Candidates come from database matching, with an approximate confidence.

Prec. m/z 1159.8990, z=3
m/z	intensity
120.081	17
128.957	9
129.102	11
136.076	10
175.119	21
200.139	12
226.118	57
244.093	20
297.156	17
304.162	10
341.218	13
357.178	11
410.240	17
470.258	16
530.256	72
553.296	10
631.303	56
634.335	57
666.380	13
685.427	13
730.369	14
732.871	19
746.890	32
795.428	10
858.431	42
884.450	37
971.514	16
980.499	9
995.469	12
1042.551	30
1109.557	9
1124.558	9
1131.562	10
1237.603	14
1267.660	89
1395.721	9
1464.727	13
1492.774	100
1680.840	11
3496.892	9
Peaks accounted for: 175.119 [y1 +R], 304.162 [y2 +E], 530.256 [y4 +PE], 631.303 [y5 +T], 730.369 [y6 +V], 858.431 [y7 +Q], 971.514 [y8 +I], 1042.551 [y9 +A], 1267.660 [y11 +PQ], 634.335 [y11^2], 1395.721 [y12 +Q], 1492.774 [y13 +P], 746.890 [y13^2], 1680.840 [y15 +GM], 341.218 [b3 +LIN], 470.258 [b4 +E], 666.380 [b6 +PV], 795.428 [b7 +E], 980.499 [b10 +GGA], 1237.603 [b13 +EGA], 1464.727 [b15 +NL], 357.178 [y6-NH3^2], 226.118 [internal PQ], 244.093 [internal NE], 297.156 [internal PQA], 410.240 [internal PQAI], 120.081 [immonium F]
Likeliest peptide: LINEPVEGGAEGANLFGEGMPQPQAIQVTPEER (0.99)
PTMs: none
Theoretical neutral mass: 3476.6882 Da
Matched intensity: 82%
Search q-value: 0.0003
Residues whose order the peaks leave open: L1-N3, P5-V6, G8-A10, E11-A13, N14-L15, F16-E18, G19-M20, P23-Q24, P30-E31

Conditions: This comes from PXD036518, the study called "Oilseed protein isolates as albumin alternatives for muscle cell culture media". The sample: organism: Brassica napus; material: rapeseed protein isolate; extract: alkaline extraction, acid precipitation, soluble at pH 7.2, ultrafiltration 3 kDa. The proteins underwent trypsin digestion. Precursors were fragmented using HCD; instrument: Orbitrap Exploris 480.